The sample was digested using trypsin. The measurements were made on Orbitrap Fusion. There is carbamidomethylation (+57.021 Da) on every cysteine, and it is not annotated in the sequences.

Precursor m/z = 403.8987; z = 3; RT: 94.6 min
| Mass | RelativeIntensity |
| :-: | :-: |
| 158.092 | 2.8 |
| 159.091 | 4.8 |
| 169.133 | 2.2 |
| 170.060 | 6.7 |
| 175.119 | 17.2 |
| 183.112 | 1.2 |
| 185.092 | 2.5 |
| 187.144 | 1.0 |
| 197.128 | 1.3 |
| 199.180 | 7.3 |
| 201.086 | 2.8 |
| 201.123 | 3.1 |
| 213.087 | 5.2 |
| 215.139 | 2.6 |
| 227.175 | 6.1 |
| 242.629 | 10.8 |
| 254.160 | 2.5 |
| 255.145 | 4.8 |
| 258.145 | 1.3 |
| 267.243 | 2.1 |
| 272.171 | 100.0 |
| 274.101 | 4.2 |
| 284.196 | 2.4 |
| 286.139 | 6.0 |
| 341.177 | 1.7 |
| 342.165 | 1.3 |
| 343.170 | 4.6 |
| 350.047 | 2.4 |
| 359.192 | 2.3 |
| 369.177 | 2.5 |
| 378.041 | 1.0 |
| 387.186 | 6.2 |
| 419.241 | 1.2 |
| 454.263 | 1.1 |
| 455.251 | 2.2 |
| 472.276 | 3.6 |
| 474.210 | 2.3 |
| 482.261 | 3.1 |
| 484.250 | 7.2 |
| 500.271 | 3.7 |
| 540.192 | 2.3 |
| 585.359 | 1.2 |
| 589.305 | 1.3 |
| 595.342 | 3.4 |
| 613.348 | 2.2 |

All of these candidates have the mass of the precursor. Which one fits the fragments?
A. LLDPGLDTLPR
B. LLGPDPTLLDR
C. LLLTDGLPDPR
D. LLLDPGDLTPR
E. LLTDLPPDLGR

C, that is, LLLTDGLPDPR.

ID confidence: almost certain, 99%
Fragment annotation: 158.092 y(1)-NH3, 175.119 y(1), 185.092 internal PD-CO, 187.144 internal LT-CO, 197.128 internal LT-H2O, 199.180 a(2), 213.087 internal PD, 215.139 internal LT, 227.175 b(2), 242.629 y(4)(2+), 254.160 y(2)-H2O, 255.145 y(2)-NH3, 272.171 y(2), 274.101 internal TDG, 286.139 internal DGL, 387.186 internal LTDG, 484.250 y(4), 585.359 a(6), 595.342 b(6)-H2O, 613.348 b(6)